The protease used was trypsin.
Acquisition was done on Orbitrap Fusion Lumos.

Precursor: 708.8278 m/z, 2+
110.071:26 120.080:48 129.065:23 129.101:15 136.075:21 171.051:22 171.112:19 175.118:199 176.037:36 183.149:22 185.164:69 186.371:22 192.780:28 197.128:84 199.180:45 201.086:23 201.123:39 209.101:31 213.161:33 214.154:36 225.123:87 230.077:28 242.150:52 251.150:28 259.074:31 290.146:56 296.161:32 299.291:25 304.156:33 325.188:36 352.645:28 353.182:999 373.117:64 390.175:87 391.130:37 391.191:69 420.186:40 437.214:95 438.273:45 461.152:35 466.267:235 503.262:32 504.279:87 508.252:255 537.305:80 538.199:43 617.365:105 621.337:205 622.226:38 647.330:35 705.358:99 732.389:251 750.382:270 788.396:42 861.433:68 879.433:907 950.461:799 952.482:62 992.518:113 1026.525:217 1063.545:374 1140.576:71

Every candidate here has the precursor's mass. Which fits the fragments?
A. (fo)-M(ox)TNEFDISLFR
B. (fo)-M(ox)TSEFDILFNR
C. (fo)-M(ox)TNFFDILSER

Pick C, (fo)-M(ox)TNFFDILSER. Matched b and y ions by option: 5 for A, 3 for B and 11 for C.

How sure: probable, 90%
Ion assignments: 175.118 -> y1 | 304.156 -> y2 | 391.191 -> y3 | 504.279 -> y4 | 617.365 -> y5 | 732.389 -> y6 | 1026.525 -> y8 | 1140.576 -> y9 | 176.037 -> b1 | 391.130 -> b3 | 538.199 -> b4 | 861.433 -> y7-H2O | 259.074 -> b2-H2O | 373.117 -> b3-H2O | 120.080 -> imm(F)